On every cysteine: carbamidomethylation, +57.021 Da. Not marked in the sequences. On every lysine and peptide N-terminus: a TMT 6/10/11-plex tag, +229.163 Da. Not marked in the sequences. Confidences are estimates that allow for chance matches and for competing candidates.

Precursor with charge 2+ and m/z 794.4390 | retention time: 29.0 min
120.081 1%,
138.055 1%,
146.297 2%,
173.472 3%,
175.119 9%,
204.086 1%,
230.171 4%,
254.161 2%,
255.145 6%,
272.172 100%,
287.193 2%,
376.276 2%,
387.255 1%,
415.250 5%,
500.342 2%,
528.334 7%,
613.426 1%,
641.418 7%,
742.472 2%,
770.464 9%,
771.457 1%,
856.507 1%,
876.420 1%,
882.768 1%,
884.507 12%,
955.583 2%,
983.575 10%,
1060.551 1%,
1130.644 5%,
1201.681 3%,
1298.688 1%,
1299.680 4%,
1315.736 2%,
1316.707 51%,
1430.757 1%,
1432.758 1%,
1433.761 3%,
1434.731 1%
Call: GQLLENVFADPR, high
Modified residues: only the fixed ones; Elemental formula: C68[13C]4H115N18[15N]O21; Error: +0.9 ppm; Share of listed intensity explained: 92%; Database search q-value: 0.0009; Protein match: Pyruvate dehydrogenase E1 component subunit alpha (CHLRE_02g099850v5, A0A2K3E272); Measured neutral mass: 1586.863 Da; Stretches of unproven order: none
Peak labels: 175.12 (y1), 272.17 (y2), 1060.55 (y9), 287.19 (b1), 415.25 (b2), 528.33 (b3), 641.42 (b4), 770.46 (b5), 884.51 (b6), 983.58 (b7), 1130.64 (b8), 1201.68 (b9), 1316.71 (b10), 254.16 (y2-H2O), 255.15 (y2-NH3), 1298.69 (b10-H2O), 1299.68 (b10-NH3), 387.26 (a2), 500.34 (a3), 613.43 (a4), 742.47 (a5), 856.51 (a6), 955.58 (a7), 120.08 (F immonium), 230.17 (whole tag)

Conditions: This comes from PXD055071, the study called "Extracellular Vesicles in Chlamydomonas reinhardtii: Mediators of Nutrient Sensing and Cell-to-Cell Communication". Organism: Chlamydomonas reinhardtii. Enzyme used for proteolysis: trypsin. Acquisition details: instrument Orbitrap Fusion, fragmentation HCD.